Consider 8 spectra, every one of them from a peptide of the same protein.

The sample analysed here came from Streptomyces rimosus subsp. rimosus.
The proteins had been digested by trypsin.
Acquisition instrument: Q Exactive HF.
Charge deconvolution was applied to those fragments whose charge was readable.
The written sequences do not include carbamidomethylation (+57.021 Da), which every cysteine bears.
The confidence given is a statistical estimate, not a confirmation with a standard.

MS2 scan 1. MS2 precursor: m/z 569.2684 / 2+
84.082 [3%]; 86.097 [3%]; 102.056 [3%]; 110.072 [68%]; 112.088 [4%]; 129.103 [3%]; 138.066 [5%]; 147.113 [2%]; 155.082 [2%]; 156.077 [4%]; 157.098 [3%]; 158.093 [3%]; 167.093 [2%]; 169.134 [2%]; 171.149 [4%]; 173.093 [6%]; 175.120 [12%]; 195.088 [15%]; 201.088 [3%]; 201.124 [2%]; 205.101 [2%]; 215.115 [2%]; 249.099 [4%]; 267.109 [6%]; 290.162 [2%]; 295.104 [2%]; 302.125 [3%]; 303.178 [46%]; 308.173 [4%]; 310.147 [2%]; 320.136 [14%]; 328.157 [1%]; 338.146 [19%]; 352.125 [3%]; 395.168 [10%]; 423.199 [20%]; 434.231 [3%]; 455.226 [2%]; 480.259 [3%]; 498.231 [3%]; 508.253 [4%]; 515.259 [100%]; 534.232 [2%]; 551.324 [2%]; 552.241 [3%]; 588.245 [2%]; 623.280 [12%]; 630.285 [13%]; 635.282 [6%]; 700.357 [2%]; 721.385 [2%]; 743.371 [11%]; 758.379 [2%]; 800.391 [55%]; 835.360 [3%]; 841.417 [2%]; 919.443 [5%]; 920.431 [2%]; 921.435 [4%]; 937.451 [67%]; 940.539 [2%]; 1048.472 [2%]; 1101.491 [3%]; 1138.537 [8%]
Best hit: AEHGLDPDAGR [0.99]
Assigned peaks: 86.097 -> immonium L/I, 102.056 -> immonium E, 110.072 -> immonium H, 112.088 -> immonium R-NH3, 158.093 -> y(1)-NH3, 167.093 -> internal-HG-CO, 173.093 -> a(2), 175.120 -> y(1), 195.088 -> internal-HG, 201.088 -> b(2), 215.115 -> y(2)-NH3, 249.099 -> internal-EH-H2O, 267.109 -> internal-EH, 303.178 -> y(3), 308.173 -> internal-HGL, 320.136 -> b(3)-H2O, 338.146 -> b(3), 395.168 -> b(4), 423.199 -> internal-HGLD, 480.259 -> a(5), 498.231 -> y(5)-NH3, 508.253 -> b(5), 515.259 -> y(5), 623.280 -> b(6), 630.285 -> y(6), 743.371 -> y(7), 800.391 -> y(8), 835.360 -> b(8), 919.443 -> y(9)-H2O, 920.431 -> y(9)-NH3, 937.451 -> y(9)

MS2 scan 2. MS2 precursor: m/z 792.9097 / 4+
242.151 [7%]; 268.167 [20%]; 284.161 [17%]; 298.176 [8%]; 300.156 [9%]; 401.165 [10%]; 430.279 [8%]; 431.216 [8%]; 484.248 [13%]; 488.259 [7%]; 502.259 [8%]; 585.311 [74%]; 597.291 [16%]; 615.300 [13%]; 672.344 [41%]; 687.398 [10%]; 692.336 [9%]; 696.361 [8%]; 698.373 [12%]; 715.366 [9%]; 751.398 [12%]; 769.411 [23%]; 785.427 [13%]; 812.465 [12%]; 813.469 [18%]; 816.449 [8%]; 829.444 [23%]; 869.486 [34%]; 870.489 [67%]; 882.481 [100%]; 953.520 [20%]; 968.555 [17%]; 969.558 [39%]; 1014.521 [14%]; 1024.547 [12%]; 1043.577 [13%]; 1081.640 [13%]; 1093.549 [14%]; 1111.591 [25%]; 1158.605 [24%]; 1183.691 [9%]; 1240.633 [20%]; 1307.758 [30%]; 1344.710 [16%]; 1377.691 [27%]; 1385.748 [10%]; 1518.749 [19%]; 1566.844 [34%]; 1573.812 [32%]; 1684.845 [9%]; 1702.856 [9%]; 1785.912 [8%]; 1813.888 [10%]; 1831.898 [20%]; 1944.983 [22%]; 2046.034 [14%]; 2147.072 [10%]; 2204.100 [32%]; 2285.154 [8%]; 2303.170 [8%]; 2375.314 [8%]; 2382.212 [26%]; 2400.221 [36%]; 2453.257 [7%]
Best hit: TTVEAPVAPVGTTIEEPVHESAAPLSPGQQR [0.99]
Assigned peaks: 268.167 -> internal-APV, 284.161 -> b(3)-H2O, 298.176 -> internal-PLS, 300.156 -> internal-VEA, 431.216 -> b(4), 488.259 -> y(4), 585.311 -> y(5), 672.344 -> y(6), 698.373 -> b(7), 751.398 -> b(8)-H2O, 769.411 -> b(8), 785.427 -> y(7), 882.481 -> y(8), 953.520 -> y(9), 1014.521 -> y(19)-H2O++, 1024.547 -> y(10), 1093.549 -> y(21)-H2O++, 1111.591 -> y(11), 1240.633 -> y(12), 1377.691 -> y(13), 1573.812 -> y(15), 1684.845 -> y(16)-H2O, 1702.856 -> y(16), 1813.888 -> y(17)-H2O, 1831.898 -> y(17), 1944.983 -> y(18), 2046.034 -> y(19), 2147.072 -> y(20), 2204.100 -> y(21), 2285.154 -> y(22)-H2O, 2303.170 -> y(22), 2382.212 -> y(23)-H2O, 2400.221 -> y(23), 2453.257 -> y(24)-H2O

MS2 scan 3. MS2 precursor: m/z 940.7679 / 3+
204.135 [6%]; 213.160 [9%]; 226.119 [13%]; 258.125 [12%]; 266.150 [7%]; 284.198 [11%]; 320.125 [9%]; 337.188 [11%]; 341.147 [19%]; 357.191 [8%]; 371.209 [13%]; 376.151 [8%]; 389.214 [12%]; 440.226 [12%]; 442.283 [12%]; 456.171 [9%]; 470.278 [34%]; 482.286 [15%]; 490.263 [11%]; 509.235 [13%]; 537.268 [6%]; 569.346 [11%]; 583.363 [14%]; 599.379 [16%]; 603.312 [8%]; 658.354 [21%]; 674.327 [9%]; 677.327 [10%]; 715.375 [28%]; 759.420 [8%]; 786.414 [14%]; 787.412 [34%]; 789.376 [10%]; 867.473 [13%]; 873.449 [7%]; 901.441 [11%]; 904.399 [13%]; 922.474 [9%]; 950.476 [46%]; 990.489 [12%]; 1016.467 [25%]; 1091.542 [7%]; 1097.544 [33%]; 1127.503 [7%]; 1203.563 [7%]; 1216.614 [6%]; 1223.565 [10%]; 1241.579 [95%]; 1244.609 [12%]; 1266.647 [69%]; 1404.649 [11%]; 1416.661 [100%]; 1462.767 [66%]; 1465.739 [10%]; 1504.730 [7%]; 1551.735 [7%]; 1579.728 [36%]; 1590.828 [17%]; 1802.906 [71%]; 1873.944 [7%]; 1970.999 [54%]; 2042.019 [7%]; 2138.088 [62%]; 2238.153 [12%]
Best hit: RAPDFSIYFFGDYPQDDAGPATGQGK [0.99]
Assigned peaks: 204.135 -> y(2), 226.119 -> internal-PQ, 320.125 -> internal-FGD, 341.147 -> internal-PQD, 376.151 -> internal-DYP, 389.214 -> y(4), 440.226 -> b(4), 456.171 -> internal-PQDD, 490.263 -> y(5), 658.354 -> y(7), 674.327 -> b(6), 715.375 -> y(8), 759.420 -> a(7), 786.414 -> y(9), 787.412 -> b(7), 901.441 -> y(10), 950.476 -> b(8), 1016.467 -> y(11), 1097.544 -> b(9), 1127.503 -> y(12)-NH3, 1216.614 -> a(10), 1223.565 -> y(13)-H2O, 1241.579 -> y(13), 1244.609 -> b(10), 1404.649 -> y(14), 1416.661 -> b(12), 1551.735 -> a(13), 1579.728 -> b(13)

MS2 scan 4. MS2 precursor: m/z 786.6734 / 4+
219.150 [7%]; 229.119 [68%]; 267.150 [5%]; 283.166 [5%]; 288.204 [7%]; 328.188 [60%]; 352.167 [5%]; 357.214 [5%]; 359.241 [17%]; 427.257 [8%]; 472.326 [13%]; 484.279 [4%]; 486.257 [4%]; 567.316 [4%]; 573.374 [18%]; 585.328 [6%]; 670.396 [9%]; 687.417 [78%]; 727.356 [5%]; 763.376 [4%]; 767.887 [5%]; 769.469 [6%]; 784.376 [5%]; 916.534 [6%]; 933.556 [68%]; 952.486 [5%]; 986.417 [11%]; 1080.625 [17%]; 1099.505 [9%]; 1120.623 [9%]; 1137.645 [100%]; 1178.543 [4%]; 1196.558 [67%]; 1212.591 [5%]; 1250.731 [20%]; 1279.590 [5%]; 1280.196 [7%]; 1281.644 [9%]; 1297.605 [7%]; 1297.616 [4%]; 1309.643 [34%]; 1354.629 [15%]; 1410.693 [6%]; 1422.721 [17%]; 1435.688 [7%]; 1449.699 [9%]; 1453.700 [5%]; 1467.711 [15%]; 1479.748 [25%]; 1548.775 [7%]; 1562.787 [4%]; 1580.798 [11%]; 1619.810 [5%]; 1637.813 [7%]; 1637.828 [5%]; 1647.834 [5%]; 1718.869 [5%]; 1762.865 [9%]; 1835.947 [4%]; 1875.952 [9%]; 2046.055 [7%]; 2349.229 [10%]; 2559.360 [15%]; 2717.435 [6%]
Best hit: DIVVGTPISDRPQGTEDLLGFFVNTLALR [0.99]
Assigned peaks: 229.119 -> b(2), 288.204 -> y(2), 328.188 -> b(3), 352.167 -> internal-GFF, 357.214 -> internal-VVGT, 359.241 -> y(3), 427.257 -> b(4), 472.326 -> y(4), 484.279 -> b(5), 567.316 -> b(6)-H2O, 573.374 -> y(5), 585.328 -> b(6), 670.396 -> y(6)-NH3, 687.417 -> y(6), 916.534 -> y(8)-NH3, 933.556 -> y(8), 1080.625 -> y(9), 1120.623 -> y(10)-NH3, 1137.645 -> y(10), 1250.731 -> y(11), 1280.196 -> y(23)++, 1647.834 -> b(16)-H2O, 1762.865 -> b(17)-H2O, 1875.952 -> b(18)-H2O, 2046.055 -> b(20)-H2O, 2349.229 -> y(21), 2559.360 -> y(23), 2717.435 -> y(25)

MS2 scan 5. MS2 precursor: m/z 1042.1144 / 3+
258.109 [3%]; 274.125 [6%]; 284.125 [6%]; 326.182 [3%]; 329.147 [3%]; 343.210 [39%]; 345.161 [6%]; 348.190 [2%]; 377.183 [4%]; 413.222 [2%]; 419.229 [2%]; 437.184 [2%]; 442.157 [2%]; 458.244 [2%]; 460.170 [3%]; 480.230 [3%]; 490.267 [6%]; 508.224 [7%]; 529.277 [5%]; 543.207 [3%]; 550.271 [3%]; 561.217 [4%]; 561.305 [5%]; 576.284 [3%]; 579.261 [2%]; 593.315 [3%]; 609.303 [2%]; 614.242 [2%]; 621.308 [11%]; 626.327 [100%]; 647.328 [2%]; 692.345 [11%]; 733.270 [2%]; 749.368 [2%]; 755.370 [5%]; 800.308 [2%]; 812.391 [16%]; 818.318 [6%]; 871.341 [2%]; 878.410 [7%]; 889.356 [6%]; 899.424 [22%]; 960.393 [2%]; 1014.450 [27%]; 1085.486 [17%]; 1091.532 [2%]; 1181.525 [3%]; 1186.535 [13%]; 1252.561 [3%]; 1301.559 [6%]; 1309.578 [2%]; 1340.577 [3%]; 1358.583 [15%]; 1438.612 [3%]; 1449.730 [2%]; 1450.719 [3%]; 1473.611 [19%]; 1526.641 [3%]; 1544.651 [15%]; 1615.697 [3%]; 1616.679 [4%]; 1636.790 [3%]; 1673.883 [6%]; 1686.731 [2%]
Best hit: AMAAYLAGESTDAGEAAADGDTADSGEPGEPAR [0.99]
Assigned peaks: 258.109 -> internal-AGE, 274.125 -> b(3), 284.125 -> internal-GEP, 326.182 -> y(3)-NH3, 329.147 -> internal-AGEA, 343.210 -> y(3), 345.161 -> b(4), 348.190 -> internal-AYL, 419.229 -> internal-AAYL, 437.184 -> internal-MAAY, 480.230 -> a(5), 508.224 -> b(5), 529.277 -> y(5), 593.315 -> a(6), 609.303 -> y(6)-NH3, 621.308 -> b(6), 626.327 -> y(6), 692.345 -> b(7), 749.368 -> b(8), 755.370 -> y(7), 812.391 -> y(8), 878.410 -> b(9), 899.424 -> y(9), 1014.450 -> y(10), 1085.486 -> y(11), 1181.525 -> b(12), 1186.535 -> y(12), 1252.561 -> b(13), 1301.559 -> y(13), 1309.578 -> b(14), 1340.577 -> y(14)-H2O, 1358.583 -> y(14), 1438.612 -> b(15), 1473.611 -> y(15), 1526.641 -> y(16)-H2O, 1544.651 -> y(16), 1615.697 -> y(17), 1686.731 -> y(18)

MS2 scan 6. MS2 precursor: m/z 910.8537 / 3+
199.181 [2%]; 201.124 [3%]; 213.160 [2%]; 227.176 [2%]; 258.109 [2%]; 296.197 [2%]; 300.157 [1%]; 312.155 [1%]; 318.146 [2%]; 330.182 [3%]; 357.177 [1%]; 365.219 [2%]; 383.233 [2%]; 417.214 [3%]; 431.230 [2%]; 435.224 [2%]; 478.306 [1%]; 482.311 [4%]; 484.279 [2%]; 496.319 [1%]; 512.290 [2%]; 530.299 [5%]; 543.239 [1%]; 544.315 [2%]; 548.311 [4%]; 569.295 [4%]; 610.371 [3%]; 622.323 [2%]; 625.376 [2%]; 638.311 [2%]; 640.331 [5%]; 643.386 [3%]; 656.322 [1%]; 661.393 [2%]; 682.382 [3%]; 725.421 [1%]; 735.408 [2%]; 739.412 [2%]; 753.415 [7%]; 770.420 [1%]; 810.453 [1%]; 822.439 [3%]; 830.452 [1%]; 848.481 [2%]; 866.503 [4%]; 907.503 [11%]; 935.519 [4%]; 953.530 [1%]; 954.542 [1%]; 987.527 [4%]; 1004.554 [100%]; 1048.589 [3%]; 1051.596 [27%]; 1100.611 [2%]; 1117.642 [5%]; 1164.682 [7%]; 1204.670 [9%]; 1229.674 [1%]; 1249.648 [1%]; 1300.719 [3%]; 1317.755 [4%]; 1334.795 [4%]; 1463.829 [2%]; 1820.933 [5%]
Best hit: VTFSILPTALGEALLSLPPAEQPPLR [0.99]
Assigned peaks: 199.181 -> internal-IL-CO, 201.124 -> b(2), 227.176 -> internal-IL, 258.109 -> internal-EQ, 300.157 -> internal-LGE, 330.182 -> b(3)-H2O, 383.233 -> internal-LPTA, 417.214 -> b(4)-H2O, 435.224 -> b(4), 482.311 -> y(4), 530.299 -> b(5)-H2O, 548.311 -> b(5), 569.295 -> internal-PTALGE, 610.371 -> y(5), 643.386 -> b(6)-H2O, 661.393 -> b(6), 739.412 -> y(6), 810.453 -> y(7), 907.503 -> y(8), 987.527 -> y(9)-NH3, 1004.554 -> y(9), 1100.611 -> y(10)-NH3, 1117.642 -> y(10), 1204.670 -> y(11), 1229.674 -> b(12), 1300.719 -> b(13), 1317.755 -> y(12)

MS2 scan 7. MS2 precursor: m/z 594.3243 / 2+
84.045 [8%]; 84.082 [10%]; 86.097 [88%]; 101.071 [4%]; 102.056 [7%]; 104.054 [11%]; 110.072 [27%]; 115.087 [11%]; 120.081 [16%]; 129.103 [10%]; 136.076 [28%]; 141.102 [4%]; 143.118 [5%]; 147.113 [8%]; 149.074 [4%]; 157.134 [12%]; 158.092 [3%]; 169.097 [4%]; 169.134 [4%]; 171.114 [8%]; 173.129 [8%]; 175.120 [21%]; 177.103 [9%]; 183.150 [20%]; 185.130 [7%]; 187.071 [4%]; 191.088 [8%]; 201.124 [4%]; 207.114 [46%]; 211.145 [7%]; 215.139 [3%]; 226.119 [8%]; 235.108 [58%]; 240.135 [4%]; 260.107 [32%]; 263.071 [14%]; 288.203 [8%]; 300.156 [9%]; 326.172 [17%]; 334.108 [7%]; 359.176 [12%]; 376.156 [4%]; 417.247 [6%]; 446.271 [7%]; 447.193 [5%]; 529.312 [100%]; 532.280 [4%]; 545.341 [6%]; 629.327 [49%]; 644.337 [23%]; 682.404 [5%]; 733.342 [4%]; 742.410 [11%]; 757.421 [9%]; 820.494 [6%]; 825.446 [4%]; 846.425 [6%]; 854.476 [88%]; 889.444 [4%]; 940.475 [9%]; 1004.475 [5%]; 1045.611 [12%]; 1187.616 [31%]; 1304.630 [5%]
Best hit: AYVPLDPSLGR [0.98]
Assigned peaks: 86.097 -> immonium L/I, 136.076 -> immonium Y, 143.118 -> internal-LG-CO, 158.092 -> y(1)-NH3, 171.114 -> internal-LG, 173.129 -> internal-SL-CO, 175.120 -> y(1), 183.150 -> internal-PL-CO, 201.124 -> internal-SL, 207.114 -> a(2), 211.145 -> internal-PL, 235.108 -> b(2), 326.172 -> internal-PLD, 529.312 -> y(5), 644.337 -> y(6), 757.421 -> y(7), 854.476 -> y(8)

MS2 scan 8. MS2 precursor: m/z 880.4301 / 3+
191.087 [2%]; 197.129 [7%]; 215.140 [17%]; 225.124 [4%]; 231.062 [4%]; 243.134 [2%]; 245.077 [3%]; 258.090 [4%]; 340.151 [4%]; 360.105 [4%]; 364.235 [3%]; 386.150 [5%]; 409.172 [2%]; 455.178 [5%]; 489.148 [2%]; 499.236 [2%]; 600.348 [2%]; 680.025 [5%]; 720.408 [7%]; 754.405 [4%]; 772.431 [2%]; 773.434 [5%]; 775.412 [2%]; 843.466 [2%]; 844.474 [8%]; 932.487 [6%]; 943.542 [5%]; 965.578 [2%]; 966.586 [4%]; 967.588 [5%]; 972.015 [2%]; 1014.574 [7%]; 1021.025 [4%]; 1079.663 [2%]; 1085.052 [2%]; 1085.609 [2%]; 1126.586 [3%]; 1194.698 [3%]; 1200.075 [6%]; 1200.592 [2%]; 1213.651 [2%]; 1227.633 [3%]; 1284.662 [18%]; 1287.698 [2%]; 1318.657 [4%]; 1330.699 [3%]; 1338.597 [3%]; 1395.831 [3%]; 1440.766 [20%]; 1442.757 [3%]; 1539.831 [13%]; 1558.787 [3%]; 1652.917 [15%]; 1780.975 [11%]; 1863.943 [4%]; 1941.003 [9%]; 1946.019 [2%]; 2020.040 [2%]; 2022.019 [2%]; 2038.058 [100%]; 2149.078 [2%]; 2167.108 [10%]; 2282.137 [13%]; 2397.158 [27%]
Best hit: EIDDEPCQLVRPPSAPDFAVLDR [0.99]
Assigned peaks: 215.140 -> a(2), 225.124 -> b(2)-H2O, 231.062 -> internal-DD, 243.134 -> b(2), 245.077 -> internal-DE, 258.090 -> internal-PC, 340.151 -> b(3)-H2O, 360.105 -> internal-DDE, 386.150 -> internal-PCQ, 455.178 -> b(4)-H2O, 499.236 -> internal-PCQL, 720.408 -> y(6), 754.405 -> internal-PCQLVR, 932.487 -> y(8), 1284.662 -> y(12), 1338.597 -> b(11)-NH3, 1440.766 -> y(13), 1539.831 -> y(14), 1652.917 -> y(15), 1780.975 -> y(16), 1941.003 -> y(17), 2020.040 -> y(18)-H2O, 2038.058 -> y(18), 2149.078 -> y(19)-H2O, 2167.108 -> y(19), 2282.137 -> y(20), 2397.158 -> y(21)

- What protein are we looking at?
  Linear gramicidin synthase subunit B (lgrB1, A0ABY3YSQ8).